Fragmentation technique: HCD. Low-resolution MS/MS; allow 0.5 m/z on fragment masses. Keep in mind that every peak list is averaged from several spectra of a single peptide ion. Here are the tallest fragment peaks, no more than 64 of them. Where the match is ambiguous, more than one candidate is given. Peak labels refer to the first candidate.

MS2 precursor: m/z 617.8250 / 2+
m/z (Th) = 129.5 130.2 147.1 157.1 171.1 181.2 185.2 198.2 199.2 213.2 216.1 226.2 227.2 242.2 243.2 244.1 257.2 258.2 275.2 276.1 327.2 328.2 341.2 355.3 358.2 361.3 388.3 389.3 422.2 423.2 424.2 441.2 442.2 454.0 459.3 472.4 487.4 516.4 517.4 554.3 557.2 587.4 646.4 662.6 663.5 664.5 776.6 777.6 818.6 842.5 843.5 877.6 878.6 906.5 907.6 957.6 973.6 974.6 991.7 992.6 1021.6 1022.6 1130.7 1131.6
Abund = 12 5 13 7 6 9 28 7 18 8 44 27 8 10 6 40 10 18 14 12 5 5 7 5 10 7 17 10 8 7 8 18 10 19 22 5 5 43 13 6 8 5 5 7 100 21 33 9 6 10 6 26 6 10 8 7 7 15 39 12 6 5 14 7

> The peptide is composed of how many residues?
Peptide length = 11 residues.

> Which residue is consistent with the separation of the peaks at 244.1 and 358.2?
The residue matching the gap of 114.1 is asparagine (N), residue mass 114.0.

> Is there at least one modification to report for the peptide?
No, none to report.

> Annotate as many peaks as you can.
130.2: y1-NH3, 147.1: y1, 216.1: a2, 226.2: b2-H2O, 244.1: b2, 257.2: y2-H2O, 258.2: y2-NH3, 275.2: y2, 341.2: b3-NH3, 358.2: b3, 388.3: y3, 441.2: b4-H2O, 459.3: b4, 516.4: y5, 517.4: y5+i, 554.3: b5-H2O, 646.4: y6-NH3, 663.5: y6, 664.5: y6+i, 776.6: y7, 777.6: y7+i, 877.6: y8, 878.6: y8+i, 973.6: y9-H2O, 974.6: y9-NH3, 991.7: y9, 992.6: y9+i

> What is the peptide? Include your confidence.
1) NENTIFGALQK [0.99]